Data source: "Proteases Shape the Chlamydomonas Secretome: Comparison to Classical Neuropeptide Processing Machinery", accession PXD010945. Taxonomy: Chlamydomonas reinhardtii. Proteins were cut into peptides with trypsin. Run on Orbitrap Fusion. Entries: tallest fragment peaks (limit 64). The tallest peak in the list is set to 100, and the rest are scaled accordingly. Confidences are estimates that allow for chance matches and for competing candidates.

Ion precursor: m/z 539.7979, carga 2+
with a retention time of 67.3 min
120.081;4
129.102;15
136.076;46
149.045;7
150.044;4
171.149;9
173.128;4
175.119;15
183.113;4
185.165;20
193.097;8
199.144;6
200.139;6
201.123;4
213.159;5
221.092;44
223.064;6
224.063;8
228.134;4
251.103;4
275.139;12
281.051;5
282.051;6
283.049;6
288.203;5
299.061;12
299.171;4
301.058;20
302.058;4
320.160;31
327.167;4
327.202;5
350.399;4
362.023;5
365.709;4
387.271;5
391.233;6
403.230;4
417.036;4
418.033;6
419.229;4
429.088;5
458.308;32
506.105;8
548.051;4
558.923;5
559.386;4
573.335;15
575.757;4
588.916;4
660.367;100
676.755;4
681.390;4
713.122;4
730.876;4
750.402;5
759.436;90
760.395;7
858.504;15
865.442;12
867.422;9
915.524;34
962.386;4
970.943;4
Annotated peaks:
Y immonium 136.076
internal VV-CO 171.149
y1+ 175.119
internal VL-CO 185.165
a2+ 193.097
internal VV 199.144
internal VL 213.159
b2+ 221.092
y2+ 288.203
b3+ 320.160
y3+ 387.271
a4+ 391.233
b4+ 419.229
y4+ 458.308
y5+ 573.335
y6+ 660.367
y7+ 759.436
y8+ 858.504
y9+ 915.524
Candidate: YGVVSDAVLR
Confidence in the match: 99%
Intensity explained: 64%
Backbone bonds with an ion: 9 of 9
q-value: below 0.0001
Source protein: SET domain-containing protein (CHLRE_16g664000v5, A0A2K3CTQ7)
Residues: 467-476
Organism: Chlamydomonas reinhardtii
Measured neutral mass: 1077.581 Da
Residues whose order the peaks leave open: none